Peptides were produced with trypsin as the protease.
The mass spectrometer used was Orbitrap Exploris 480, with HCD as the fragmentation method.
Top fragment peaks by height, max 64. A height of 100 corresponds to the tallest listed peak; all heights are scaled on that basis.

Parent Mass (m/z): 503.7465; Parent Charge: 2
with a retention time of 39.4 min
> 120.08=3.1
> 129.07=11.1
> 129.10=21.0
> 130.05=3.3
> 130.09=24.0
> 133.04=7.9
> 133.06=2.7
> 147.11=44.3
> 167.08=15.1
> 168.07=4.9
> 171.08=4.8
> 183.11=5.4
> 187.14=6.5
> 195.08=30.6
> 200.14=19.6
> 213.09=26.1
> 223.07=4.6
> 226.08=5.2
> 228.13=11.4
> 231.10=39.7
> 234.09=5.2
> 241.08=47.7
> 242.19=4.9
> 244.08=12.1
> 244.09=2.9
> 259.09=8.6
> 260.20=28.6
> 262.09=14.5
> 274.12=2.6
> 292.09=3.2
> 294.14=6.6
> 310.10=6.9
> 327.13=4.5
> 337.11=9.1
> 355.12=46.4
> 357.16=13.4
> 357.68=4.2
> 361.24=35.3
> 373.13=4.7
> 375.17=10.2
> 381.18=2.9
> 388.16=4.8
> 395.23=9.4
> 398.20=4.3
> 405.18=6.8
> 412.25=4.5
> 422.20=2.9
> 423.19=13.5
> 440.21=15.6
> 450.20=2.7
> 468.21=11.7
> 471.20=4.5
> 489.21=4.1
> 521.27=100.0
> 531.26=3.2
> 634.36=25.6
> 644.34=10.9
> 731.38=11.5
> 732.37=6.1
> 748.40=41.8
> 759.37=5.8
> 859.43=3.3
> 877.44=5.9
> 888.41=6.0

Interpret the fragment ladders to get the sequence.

Neutral precursor mass: 1005.478 Da, from m/z 503.7465 at charge 2+.

Reading the y ions from the C-terminus, with water plus a proton (19.018) as the start:
y1 147.11: +128.09 = K
y2 260.20: +113.09 = L/I
y3 361.24: +101.04 = T
y4 521.27: +160.03 = C(+57.02)
y5 634.36: +113.09 = L/I
y6 748.40: +114.04 = N
y7 877.44: +129.04 = E
What remains between the final y ion and the whole peptide (MH+)? 129.05 = E

In the b series, reading runs from the N-terminus and begins at a proton (1.007):
b2 259.09: +258.08 = perhaps E + E
b3 373.13: +114.04 = N

The sequence assigned to this spectrum is EENIC(cam)TLK, and its computed mass is 1005.480 Da. The mass differences alone cannot distinguish L from I.

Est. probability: 99%
Annotation: 129.10 = y1-H2O, 130.09 = y1-NH3, 133.04 = immonium C(cam), 147.11 = y1, 200.14 = internal NI-CO, 226.08 = internal EN-H2O, 228.13 = internal NI, 231.10 = a2, 234.09 = internal C(cam)T-CO, 241.08 = b2-H2O, 242.19 = y2-H2O, 244.08 = internal C(cam)T-H2O, 244.09 = internal EN, 259.09 = b2, 260.20 = y2, 262.09 = internal C(cam)T, 274.12 = internal IC(cam), 355.12 = b3-H2O, 357.16 = internal IC(cam)T-H2O, 361.24 = y3, 373.13 = b3, 375.17 = internal IC(cam)T, 388.16 = internal NIC(cam), 468.21 = b4-H2O, 489.21 = internal NIC(cam)T, 521.27 = y4, 634.36 = y5, 731.38 = y6-NH3, 748.40 = y6, 859.43 = y7-H2O, 877.44 = y7